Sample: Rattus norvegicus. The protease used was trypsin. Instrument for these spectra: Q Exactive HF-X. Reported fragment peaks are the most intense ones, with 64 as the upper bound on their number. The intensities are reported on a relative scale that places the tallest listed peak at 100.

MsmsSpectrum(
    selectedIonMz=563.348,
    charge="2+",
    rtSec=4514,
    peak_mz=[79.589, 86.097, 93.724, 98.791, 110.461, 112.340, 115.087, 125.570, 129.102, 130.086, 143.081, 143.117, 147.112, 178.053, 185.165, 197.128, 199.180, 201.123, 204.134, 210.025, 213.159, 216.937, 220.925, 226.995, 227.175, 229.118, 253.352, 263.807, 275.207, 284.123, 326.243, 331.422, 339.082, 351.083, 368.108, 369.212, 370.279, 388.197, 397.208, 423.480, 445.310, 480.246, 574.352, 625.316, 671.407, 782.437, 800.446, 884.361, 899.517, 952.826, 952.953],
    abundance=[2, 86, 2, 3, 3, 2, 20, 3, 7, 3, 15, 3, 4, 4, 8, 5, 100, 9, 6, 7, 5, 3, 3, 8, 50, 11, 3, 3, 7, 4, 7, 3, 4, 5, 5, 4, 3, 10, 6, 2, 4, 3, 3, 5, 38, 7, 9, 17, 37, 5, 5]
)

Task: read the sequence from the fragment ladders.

The precursor appears at m/z 563.348 with charge 2+; its neutral mass is 1124.681 Da.

Starting from water plus a proton (19.018), the y series reads from the C-terminus:
y1 147.112: +128.094 = K
y2 275.207: +128.095 = K
y4 445.310: +170.103 = possibly A + V, or G + L/I (order not shown)
y5 574.352: +129.042 = E
y6 671.407: +97.055 = P
y7 800.446: +129.039 = E
y8 899.517: +99.071 = V
MH+ minus the last y ion: 226.17 = possibly L/I + L/I

b ladder (N-terminus first), start = proton (1.007):
b2 227.175: +226.168 = possibly L/I + L/I
b3 326.243: +99.068 = V

So far the sequence reads {226.168}VEPE{170.103}KK, with masses in place of the unread parts.

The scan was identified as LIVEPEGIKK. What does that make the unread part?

- LI: calculated 226.168, observed 226.168
- GI: calculated 170.106, observed 170.103
Its calculated mass is 1124.681 Da, and the precursor gives 1124.681.

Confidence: 0.99
Fragment matches:
* 86.097 = immonium L/I
* 129.102 = y1-H2O
* 130.086 = y1-NH3
* 147.112 = y1
* 185.165 = internal IV-CO
* 199.180 = a2
* 201.123 = internal VE-CO
* 213.159 = internal IV
* 227.175 = b2
* 229.118 = internal VE
* 275.207 = y2
* 284.123 = internal PEG
* 326.243 = b3
* 370.279 = y3-H2O
* 397.208 = internal PEGI
* 445.310 = y4
* 574.352 = y5
* 671.407 = y6
* 782.437 = y7-H2O
* 800.446 = y7
* 899.517 = y8